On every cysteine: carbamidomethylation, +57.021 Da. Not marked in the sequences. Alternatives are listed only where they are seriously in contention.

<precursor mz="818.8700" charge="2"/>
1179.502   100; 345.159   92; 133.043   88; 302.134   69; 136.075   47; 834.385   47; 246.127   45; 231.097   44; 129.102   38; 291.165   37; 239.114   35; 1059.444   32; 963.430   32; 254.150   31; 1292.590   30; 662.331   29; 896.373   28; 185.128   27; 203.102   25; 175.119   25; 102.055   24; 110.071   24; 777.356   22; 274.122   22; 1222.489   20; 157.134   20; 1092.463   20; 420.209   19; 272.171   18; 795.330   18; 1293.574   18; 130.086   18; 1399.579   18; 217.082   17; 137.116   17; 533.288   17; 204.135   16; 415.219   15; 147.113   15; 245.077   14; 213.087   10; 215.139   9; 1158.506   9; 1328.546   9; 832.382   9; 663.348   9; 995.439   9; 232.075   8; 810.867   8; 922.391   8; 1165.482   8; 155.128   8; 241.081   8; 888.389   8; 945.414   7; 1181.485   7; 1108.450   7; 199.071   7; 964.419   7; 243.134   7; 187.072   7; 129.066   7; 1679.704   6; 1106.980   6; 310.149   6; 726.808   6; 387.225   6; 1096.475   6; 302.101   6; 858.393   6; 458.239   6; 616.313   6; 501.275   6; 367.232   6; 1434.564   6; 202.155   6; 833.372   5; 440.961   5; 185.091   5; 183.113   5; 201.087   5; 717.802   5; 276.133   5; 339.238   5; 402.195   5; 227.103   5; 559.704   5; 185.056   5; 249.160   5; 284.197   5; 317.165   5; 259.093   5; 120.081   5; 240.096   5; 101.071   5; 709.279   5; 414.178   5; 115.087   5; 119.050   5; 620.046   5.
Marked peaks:
m/z 102.055: imm E
m/z 129.102: y1-H2O
m/z 130.086: y1-NH3
m/z 133.043: imm C(cam)
m/z 147.113: y1
m/z 157.134: a2
m/z 185.128: b2
m/z 204.135: y2
m/z 291.165: y3
m/z 317.165: a3
m/z 345.159: b3
m/z 402.195: y4-H2O
m/z 420.209: y4
m/z 458.239: b4
m/z 533.288: y5
m/z 662.331: y6
m/z 717.802: y13-H2O²⁺
m/z 726.808: y13²⁺
m/z 777.356: y7
m/z 834.385: y8
m/z 945.414: y9-H2O
m/z 963.430: y9
m/z 1092.463: y10
m/z 1179.502: y11
m/z 1292.590: y12
m/z 1328.546: b12-H2O
Best candidate: LACLSEEGN[+0.9840]EIESGK (prob. 0.99)
PTMs: deamidation on N9; Molecular formula: C66H109N17O29S; Monoisotopic mass: 1635.7298 Da; Precursor mass error: -2.6 ppm; Share of listed intensity explained: 44%; Backbone bonds with an ion: 13 of 14; Order taken from the database: L1-A2

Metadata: Sample organism: Homo sapiens. Sample conditions: material: formalin-fixed paraffin-embedded tumor tissue; clinical group: diffuse large B-cell lymphoma; mixed: patient tumor and super-SILAC cell line standard; extract: tryptic peptides, strong anion exchange fractionation. Digest: trypsin. Method used for fragmentation: HCD.